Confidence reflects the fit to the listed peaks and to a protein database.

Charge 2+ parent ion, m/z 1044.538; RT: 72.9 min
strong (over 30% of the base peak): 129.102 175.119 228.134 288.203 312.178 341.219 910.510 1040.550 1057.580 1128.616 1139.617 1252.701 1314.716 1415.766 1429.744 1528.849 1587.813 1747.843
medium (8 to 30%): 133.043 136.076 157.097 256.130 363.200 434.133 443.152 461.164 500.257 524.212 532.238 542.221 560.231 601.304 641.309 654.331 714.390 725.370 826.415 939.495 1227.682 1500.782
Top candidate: (+43.01)-LALC(+57.02)SADSVAFPVLTHSTR, probability 99%
Intensity explained: 58%
Organism: Homo sapiens
Precursor neutral mass: 2087.061 Da
Residues the ladder does not order: P12-V13, S17-T18
Marked peaks: 175.119 [y(1)], 363.200 [y(3)], 500.257 [y(4)], 601.304 [y(5)], 714.390 [y(6)], 910.510 [y(8)], 1057.580 [y(9)], 1128.616 [y(10)], 1227.682 [y(11)], 1314.716 [y(12)], 1429.744 [y(13)], 1500.782 [y(14)], 1587.813 [y(15)], 1747.843 [y(16)], 157.097 [b(1)], 228.134 [b(2)], 341.219 [b(3)], 1040.550 [y(9)-17], 641.309 [b(6)-18], 129.102 [a(1)], 434.133 [int(C(+57.02)SAD)], 133.043 [imm. C(cam)]

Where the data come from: organism=Homo sapiens. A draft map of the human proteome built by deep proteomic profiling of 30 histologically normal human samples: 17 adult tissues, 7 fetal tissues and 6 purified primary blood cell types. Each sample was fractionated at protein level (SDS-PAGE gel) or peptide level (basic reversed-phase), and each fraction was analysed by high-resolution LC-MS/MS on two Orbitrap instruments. Conditions of this sample: clinical group: histologically normal; time: adult; material: natural killer cells; extract: basic reversed-phase peptide fractionation; method: basic reversed-phase fractionation, LTQ Orbitrap Elite; fraction: 27. Peptides were generated by digestion with trypsin. Ion dissociation was performed by HCD.